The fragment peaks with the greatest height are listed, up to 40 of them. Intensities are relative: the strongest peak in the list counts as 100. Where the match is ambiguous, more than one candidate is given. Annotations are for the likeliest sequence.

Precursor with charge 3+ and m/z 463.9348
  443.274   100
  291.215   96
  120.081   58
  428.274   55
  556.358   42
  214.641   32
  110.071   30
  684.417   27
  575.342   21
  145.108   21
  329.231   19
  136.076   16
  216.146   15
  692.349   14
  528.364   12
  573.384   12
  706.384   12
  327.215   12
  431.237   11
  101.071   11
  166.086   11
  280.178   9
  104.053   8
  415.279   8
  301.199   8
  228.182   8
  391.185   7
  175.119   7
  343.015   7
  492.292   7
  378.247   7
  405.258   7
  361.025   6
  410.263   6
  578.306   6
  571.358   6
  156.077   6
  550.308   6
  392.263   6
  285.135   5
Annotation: y1+ 291.215 | y2+ 428.274 | y2++ 214.641 | y3+ 575.342 | y4+ 706.384 | b1+ 216.146 | b2+ 329.231 | b3+ 443.274 | b4+ 556.358 | b5+ 684.417 | y2-H2O+ 410.263 | a3+ 415.279 | a4+ 528.364 | int FH 285.135 | immonium Q 101.071 | immonium M 104.053 | immonium H 110.071 | immonium F 120.081 | tag ion 145.108
Match: (+144.10)-AINLQMFHK(+144.10)
ID confidence: secure, 99%
Mods: an iTRAQ 4-plex tag on the N-terminus and an iTRAQ 4-plex tag on K9 | Chemical formula: C58[13C]6H104N16[15N]2O14S | Precursor mass error: -1.2 ppm | Explained intensity: 77% | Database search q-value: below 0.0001 | From protein: RUN and FYVE domain-containing protein 1 (Rufy1, Q8BIJ7) | Residues: 465-473 | Neutral mass: 1388.783 Da | Order not shown by the fragments: none

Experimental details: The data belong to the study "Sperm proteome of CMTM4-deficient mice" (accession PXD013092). Material from Mus musculus was analysed. Conditions of this sample: material: sperm; itraq mix: Cmtm4 knockout and wild type. The protein sample was treated with trypsin for digestion. Instrument used: Q Exactive.